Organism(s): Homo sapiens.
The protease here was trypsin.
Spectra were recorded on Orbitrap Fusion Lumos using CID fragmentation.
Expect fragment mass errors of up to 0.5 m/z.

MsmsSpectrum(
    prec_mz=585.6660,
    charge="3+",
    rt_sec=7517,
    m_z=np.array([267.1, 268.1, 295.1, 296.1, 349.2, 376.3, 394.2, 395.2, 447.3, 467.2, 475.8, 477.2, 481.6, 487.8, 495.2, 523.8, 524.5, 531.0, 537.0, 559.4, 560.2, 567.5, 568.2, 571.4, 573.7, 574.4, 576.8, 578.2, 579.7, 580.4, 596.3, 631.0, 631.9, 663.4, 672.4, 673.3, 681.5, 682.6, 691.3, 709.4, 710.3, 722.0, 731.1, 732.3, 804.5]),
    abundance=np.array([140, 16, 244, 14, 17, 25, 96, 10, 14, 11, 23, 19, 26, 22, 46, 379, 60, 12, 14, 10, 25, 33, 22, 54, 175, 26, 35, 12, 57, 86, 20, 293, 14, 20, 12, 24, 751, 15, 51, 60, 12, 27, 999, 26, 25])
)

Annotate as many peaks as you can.
y1 at 376.3, y7²⁺ at 523.8, y8²⁺ at 580.4, y9²⁺ at 631.0, y10²⁺ at 681.5, y11²⁺ at 731.1, y12²⁺ at 804.5, b2 at 295.1, b3 at 394.2, b4 at 495.2, b6 at 709.4, y11-H2O²⁺ at 722.0, b6-H2O at 691.3, a2 at 267.1, b3 iso1 at 395.2, b6 iso1 at 710.3

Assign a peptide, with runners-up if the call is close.
1. FFVTTLPAFFHAK[TMT6plex] (prob. 99%)